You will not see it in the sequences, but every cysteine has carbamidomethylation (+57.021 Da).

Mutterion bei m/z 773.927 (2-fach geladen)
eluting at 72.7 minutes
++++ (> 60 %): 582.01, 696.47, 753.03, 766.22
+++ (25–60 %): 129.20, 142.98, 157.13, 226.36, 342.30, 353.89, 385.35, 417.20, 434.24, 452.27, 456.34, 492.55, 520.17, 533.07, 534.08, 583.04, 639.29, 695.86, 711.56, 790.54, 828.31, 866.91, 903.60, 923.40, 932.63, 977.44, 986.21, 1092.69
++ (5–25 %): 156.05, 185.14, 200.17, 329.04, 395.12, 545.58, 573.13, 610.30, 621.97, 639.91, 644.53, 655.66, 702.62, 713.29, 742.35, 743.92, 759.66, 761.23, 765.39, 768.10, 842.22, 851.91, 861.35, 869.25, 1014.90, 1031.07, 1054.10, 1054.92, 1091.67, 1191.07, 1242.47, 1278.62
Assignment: (+43.01)-ILDASTKEIVSTAR
Probability correct: 90%
Modifications: carbamylation on the N-terminus
Bonds covered: 7 of 13
Species: Methylorubrum extorquens
Stretches of unproven order: S5-T6, K7-I9, S11-R14
Peaks accounted for: a1 = 129.20 | b1 = 157.13 | b3 = 385.35 | y4-NH3 = 417.20 | y4 = 434.24 | y8++ = 452.27 | b4 = 456.34 | y5 = 533.07 | y11++ = 582.01 | y12++ = 639.29 | b6 = 644.53 | y13++ = 695.86 | y8 = 903.60 | y10 = 1091.67

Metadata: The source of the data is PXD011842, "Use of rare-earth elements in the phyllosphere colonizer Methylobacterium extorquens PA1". The material is from Methylorubrum extorquens PA1. Recorded for this sample: strain: PA1; material: bacterial cells. Peptides were produced with trypsin as the protease. Setup: Orbitrap Fusion, HCD. Fragment masses are of low resolution, good to about 0.5 m/z.